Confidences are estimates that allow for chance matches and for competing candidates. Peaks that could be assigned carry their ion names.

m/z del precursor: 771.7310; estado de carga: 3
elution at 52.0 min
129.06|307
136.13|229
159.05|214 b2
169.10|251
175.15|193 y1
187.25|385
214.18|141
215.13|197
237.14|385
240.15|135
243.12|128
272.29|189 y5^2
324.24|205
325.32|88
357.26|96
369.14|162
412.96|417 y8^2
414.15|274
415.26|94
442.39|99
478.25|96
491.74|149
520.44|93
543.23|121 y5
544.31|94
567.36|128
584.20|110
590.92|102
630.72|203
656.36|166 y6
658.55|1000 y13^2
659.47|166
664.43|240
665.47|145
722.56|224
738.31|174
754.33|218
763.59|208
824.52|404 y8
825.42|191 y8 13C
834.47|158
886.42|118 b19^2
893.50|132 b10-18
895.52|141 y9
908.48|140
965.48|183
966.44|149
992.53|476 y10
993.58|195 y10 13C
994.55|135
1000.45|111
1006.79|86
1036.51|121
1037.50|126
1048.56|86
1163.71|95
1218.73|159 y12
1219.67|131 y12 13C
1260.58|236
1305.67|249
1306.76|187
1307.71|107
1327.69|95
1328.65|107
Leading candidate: GTSPAAEVTPSPPEPAPALEAPAR
Estimated confidence: 90%
Mods: none | Molecular formula: C101H161N27O35 | Theoretical neutral mass: 2312.1648 Da | Mass error: +2.7 ppm | Intensity explained: 35% | Cleavages seen: 9 of 23 | Source protein: Rab-like protein 6 (Rabl6, Q5U3K5) | Location: 375-398 | Species: Mus musculus | Observed mass: 2312.171 Da | Termini: one end was not made by the enzyme

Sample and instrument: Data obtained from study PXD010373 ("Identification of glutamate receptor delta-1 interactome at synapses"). In terms of species, the sample is from Mus musculus. The sample: strain: Swiss; material: brain synaptic membrane fraction; time: postnatal day 15; extract: immunoprecipitation, on-bead tryptic digest. Cleavage enzyme: trypsin. Instrument used: Orbitrap Fusion Lumos. Fragmentation used: HCD. MS2 resolution: low (0.5 m/z tolerance).